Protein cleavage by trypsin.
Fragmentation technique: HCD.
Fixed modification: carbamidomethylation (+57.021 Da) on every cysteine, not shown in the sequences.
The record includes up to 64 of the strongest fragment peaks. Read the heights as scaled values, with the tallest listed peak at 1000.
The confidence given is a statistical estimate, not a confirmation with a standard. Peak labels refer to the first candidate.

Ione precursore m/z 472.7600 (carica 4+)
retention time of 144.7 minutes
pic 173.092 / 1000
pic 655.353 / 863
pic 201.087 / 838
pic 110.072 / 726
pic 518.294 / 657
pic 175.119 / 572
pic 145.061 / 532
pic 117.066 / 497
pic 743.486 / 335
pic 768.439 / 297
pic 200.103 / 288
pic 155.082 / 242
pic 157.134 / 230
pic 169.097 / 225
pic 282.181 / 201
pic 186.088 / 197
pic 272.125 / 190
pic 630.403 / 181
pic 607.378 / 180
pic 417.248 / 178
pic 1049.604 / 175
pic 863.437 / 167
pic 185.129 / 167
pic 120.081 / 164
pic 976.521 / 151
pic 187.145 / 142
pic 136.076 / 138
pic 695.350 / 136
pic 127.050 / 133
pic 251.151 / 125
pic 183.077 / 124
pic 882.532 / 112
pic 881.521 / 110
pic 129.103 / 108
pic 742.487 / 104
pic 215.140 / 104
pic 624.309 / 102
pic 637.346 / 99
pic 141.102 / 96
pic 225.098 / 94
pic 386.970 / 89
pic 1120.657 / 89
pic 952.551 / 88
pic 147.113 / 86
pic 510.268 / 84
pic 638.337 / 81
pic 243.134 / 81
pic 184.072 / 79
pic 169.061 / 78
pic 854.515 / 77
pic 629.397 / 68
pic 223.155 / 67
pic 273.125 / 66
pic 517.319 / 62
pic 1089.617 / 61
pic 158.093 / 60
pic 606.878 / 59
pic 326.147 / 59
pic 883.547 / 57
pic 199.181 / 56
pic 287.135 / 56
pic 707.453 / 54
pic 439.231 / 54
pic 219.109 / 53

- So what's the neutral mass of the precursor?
  Neutral mass = 4 × (m/z − 1.00728) = 1887.011 Da.

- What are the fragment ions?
  y(1) +R = 175.119, y(3) +LE = 417.248, y(4) +T = 518.294, y(5) +H = 655.353, y(6) +L = 768.439, y(7) +L = 881.521, y(8) +A = 952.551, y(9) +P = 1049.604, y(10) +A = 1120.657, b(2) +GS = 145.061, y(1)-NH3 = 158.093, y(2)-NH3 = 287.135, y(5)-H2O = 637.346, b(2)-H2O = 127.050, b(3)-H2O = 184.072, a(2) = 117.066, int. AP-CO = 141.102, int. LA-CO = 157.134, int. AP = 169.097, int. LA = 185.129, int. GQ = 186.088, int. TL-CO = 187.145, int. TL = 215.140, int. HL-CO = 223.155, int. SH = 225.098, int. LE = 243.134, int. HL = 251.151, int. LAP = 282.181, int. TSH = 326.147, int. TSHL = 439.231, imm. H = 110.072, y(7) M+1 = 882.532

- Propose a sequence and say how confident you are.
  1. GSGQTSHLAPALLHTLER	probable

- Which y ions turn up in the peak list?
  y1, y3, y4, y5, y6, y7, y8, y9 and y10.